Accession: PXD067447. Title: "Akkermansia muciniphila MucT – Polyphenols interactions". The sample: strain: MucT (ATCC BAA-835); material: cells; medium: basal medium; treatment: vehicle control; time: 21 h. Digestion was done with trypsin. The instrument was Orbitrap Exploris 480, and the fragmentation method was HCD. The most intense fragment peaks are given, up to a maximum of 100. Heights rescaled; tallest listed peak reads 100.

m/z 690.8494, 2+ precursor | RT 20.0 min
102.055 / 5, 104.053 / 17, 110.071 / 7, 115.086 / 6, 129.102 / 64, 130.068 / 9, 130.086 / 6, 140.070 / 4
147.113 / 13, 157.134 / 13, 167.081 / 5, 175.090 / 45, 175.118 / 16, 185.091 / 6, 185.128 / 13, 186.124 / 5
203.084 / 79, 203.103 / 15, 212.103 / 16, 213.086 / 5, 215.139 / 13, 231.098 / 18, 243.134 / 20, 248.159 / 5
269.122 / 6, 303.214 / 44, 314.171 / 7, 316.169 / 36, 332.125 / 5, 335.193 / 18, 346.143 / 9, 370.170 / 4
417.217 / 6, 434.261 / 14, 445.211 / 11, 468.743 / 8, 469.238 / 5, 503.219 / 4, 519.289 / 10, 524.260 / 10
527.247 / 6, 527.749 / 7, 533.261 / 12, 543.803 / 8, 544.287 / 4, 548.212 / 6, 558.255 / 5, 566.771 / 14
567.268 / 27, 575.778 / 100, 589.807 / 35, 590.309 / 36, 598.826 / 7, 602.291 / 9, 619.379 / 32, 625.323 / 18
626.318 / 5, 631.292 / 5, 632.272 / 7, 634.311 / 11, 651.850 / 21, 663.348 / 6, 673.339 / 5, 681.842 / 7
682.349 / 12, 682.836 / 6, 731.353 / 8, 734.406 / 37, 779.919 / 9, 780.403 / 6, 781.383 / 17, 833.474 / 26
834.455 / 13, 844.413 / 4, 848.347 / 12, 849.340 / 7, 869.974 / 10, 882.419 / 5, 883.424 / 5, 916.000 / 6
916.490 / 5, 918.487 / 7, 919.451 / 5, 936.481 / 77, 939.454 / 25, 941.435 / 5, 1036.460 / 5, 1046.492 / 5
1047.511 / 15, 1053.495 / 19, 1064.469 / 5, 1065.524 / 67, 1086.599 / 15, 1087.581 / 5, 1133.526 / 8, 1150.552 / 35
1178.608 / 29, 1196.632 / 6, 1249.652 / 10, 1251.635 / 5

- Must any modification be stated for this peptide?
  No modifications to list.

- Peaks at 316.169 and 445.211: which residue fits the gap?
  Here the gap is 129.042, a match for glutamate (E) with its residue mass of 129.043.

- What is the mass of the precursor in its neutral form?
  Mass (neutral) 1379.684 Da, computed as (m/z − 1.00728) × 2.

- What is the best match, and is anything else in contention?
  MALECVDGKVSTK, 0.99

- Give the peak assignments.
  m/z 203.084: b2
m/z 936.481: y9
m/z 1065.524: y10
m/z 129.102: y1-H2O
m/z 175.090: a2
m/z 734.406: y7
m/z 316.169: b3
m/z 590.309: y11++ 13C
m/z 589.807: y11++
m/z 619.379: y6
m/z 1178.608: y11
m/z 567.268: b11++
m/z 833.474: y8
m/z 243.134: int LE
m/z 625.323: y12++
m/z 335.193: y3
m/z 104.053: immonium M
m/z 1047.511: y10-H2O
m/z 434.261: y4
m/z 157.134: int AL-CO
m/z 215.139: int LE-CO
m/z 147.113: y1
m/z 185.128: int AL
m/z 533.261: y10++
m/z 445.211: b4
m/z 1249.652: y12
m/z 524.260: y10-H2O++
m/z 346.143: int LEC
m/z 1133.526: b11
m/z 468.743: y9++
m/z 314.171: int ALE
m/z 681.842: p-H2O++
m/z 548.212: b5
m/z 417.217: a4
m/z 130.086: y1-NH3
m/z 1046.492: b10
m/z 248.159: y2
m/z 919.451: y9-NH3
m/z 186.124: int GK
m/z 558.255: b11-H2O++
m/z 102.055: immonium E
m/z 332.125: int ECV

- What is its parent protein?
  Lipoyl synthase (lipA, B2UR33), residues 197 to 209.

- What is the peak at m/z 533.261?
  m/z 533.261 is y10++: the last 10 residues (ECVDGKVSTK), charge 2+.